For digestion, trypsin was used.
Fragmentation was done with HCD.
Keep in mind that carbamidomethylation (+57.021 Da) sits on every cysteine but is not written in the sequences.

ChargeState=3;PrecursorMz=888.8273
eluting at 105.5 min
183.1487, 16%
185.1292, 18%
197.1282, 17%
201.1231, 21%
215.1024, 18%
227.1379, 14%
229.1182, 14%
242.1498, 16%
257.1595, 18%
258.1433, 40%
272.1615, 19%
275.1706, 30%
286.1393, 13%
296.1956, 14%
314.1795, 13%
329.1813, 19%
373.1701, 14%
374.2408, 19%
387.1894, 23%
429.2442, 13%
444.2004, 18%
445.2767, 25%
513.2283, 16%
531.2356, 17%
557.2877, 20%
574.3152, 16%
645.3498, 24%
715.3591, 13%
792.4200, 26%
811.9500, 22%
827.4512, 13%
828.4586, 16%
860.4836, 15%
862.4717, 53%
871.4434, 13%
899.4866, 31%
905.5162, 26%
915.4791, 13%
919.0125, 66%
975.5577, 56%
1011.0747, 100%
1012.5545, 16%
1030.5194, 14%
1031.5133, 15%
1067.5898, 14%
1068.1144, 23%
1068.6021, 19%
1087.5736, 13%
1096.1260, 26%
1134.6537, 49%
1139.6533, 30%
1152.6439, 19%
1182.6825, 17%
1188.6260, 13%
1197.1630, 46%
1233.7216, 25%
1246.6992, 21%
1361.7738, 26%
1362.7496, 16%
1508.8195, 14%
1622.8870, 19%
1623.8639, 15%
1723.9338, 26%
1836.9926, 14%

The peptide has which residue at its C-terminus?
It is lysine (K).

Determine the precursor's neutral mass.
Evaluating 3 × (m/z − 1.00728) gives 2663.460 Da.

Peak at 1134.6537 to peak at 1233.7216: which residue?
The residue mass of valine (V) is 99.0684, which matches the gap of 99.0679.

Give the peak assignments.
mz,ion
1011.07,y18^2+
919.01,y16^2+
975.56,y17^2+
862.47,y15^2+
1134.65,y10
1197.16,y22^2+
258.14,y2-NH3
275.17,y2
1139.65,y21^2+
1723.93,y15
792.42,y7
905.52,y8
1361.77,y12
1096.13,y20^2+
445.28,y4
1233.72,y11
645.35,y6
387.19,b4
811.95,y14^2+
201.12,int VT
1246.70,y23^2+
557.29,y5-NH3
1622.89,y14
329.18,int LTN
272.16,b3
374.24,y3
185.13,int IA
215.10,int VD
257.16,y2-H2O
531.24,b6
242.15,int GIA
828.46,b9
513.23,b6-H2O
574.32,y5
1836.99,y16
1508.82,y13
373.17,int AVDS
314.18,y6-H2O^2+
715.36,b8
1188.63,y22-NH3^2+
286.14,int AVD

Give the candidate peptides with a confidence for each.
TAVDSGIALLTNFQVTKLFAEAVQK [0.99]

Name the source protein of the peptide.
Carbamoyl-phosphate synthase [ammonia], mitochondrial (Cps1, Q8C196), residues 1455 to 1479.

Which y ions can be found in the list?
y2, y3, y4, y5, y6, y7, y8, y10, y11, y12, y13, y14, y15, y16, y17, y18, y20, y21, y22 and y23.

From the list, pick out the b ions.
b3, b4, b6, b8 and b9.

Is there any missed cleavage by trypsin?
1 (after K17).